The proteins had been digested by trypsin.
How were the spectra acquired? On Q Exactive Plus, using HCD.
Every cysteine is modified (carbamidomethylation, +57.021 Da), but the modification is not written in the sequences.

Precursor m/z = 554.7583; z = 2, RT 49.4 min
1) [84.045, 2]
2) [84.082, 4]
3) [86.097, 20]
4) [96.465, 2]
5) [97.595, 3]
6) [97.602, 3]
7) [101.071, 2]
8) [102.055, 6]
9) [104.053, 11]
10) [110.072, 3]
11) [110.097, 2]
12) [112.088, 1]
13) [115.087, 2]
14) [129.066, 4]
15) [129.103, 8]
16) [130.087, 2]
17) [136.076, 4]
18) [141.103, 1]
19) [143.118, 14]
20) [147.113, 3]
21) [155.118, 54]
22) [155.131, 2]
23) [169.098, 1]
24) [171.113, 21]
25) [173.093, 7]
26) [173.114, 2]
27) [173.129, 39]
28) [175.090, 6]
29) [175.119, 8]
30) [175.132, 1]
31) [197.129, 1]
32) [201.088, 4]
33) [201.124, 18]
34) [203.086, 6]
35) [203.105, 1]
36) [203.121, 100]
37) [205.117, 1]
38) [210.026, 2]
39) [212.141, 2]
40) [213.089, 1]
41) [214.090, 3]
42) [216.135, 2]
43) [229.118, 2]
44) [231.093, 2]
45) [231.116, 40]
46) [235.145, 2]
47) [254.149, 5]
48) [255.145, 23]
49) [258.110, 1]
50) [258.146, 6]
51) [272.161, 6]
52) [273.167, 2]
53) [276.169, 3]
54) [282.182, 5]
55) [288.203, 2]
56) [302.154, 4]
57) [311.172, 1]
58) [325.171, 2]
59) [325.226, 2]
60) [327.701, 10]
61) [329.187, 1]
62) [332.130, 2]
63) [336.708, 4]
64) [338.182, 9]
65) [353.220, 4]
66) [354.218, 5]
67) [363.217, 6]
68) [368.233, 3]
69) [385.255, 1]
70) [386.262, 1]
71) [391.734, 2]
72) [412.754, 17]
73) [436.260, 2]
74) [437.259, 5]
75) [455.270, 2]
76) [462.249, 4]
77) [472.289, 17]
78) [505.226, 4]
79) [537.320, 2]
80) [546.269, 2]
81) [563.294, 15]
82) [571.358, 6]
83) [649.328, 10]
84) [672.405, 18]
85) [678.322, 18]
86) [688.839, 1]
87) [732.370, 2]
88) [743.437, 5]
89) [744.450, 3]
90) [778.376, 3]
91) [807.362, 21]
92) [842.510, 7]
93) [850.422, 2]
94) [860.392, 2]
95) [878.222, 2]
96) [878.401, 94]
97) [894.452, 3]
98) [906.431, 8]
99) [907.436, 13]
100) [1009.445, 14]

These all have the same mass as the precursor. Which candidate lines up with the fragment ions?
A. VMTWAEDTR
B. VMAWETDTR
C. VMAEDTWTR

Answer: C

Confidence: 0.99
Interpreted peaks:
ion	m/z
imm(E-H2O)	84.045
imm(E)	102.055
imm(M)	104.053
imm(R-NH3)	112.088
int AE-CO	173.093
int MA-CO	175.090
y1	175.119
int AE	201.088
int MA	203.086
a2	203.121
b2	231.116
y2	276.169
b3	302.154
int MAE	332.130
y3	462.249
y8(2+)	505.226
y4-NH3	546.269
y4	563.294
y5	678.322
y6	807.362
y7-H2O	860.392
y7	878.401
y8	1009.445